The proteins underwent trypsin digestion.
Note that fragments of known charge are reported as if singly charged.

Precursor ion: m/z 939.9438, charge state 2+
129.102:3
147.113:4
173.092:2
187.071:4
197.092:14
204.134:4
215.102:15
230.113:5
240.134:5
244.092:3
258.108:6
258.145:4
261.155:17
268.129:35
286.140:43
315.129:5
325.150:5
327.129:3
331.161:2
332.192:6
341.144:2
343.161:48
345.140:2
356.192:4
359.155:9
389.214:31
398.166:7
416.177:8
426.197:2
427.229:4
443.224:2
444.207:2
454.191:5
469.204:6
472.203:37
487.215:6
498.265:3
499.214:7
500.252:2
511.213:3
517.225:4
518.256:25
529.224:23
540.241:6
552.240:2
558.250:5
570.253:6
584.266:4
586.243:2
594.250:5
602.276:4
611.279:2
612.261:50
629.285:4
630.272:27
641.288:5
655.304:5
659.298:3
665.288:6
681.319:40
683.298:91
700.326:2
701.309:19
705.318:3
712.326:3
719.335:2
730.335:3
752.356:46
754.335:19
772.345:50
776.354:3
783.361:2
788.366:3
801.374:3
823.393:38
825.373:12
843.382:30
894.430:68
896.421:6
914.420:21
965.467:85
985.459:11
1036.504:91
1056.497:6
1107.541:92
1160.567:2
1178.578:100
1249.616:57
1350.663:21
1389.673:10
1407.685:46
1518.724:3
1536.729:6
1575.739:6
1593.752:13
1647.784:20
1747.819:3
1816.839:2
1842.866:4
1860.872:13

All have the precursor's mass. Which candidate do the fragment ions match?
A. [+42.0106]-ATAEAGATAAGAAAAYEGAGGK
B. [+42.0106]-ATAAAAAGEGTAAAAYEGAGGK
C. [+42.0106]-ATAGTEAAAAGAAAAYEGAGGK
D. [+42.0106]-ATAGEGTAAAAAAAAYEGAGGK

Select D ([+42.0106]-ATAGEGTAAAAAAAAYEGAGGK). Matched b and y ions per candidate: 17 for A, 18 for B, 20 for C and 31 for D.

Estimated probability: 0.99
Identified fragments:
- y_14, 1178.578
- y_13, 1107.541
- b_8-H2O, 683.298
- y_12, 1036.504
- y_11, 965.467
- y_10, 894.430
- y_15, 1249.616
- b_7-H2O, 612.261
- b_9, 772.345
- b_4, 343.161
- y_8, 752.356
- y_17, 1407.685
- b_3, 286.140
- y_7, 681.319
- y_9, 823.393
- b_5, 472.203
- b_3-H2O, 268.129
- y_5, 389.214
- b_10, 843.382
- b_7, 630.272
- y_6, 518.256
- b_6, 529.224
- b_11, 914.420
- y_16, 1350.663
- b_9-H2O, 754.335
- b_8, 701.309
- y_3, 261.155
- b_2, 215.102
- b_2-H2O, 197.092
- y_19, 1593.752
- b_10-H2O, 825.373
- b_12, 985.459
- y_17-H2O, 1389.673
- int(TAGE), 359.155
- int(AGE), 258.108
- y_18, 1536.729
- y_4, 332.192
- y_19-H2O, 1575.739
- b_13, 1056.497
- b_4-H2O, 325.150
- int(TAG), 230.113
- b_5-H2O, 454.191
- int(AGEG), 315.129
- a_7, 602.276
- y_1, 147.113
- y_2, 204.134
- int(GE), 187.071
- a_3, 258.145
- y_18-H2O, 1518.724
- int(GEG), 244.092
- b_6-H2O, 511.213
- y_1-H2O, 129.102
- y_21-H2O, 1747.819
- y_19-H2O 2+, 788.366
- int(TA), 173.092
- int(GEGT), 345.140
- a_5, 444.207
- y_14-H2O, 1160.567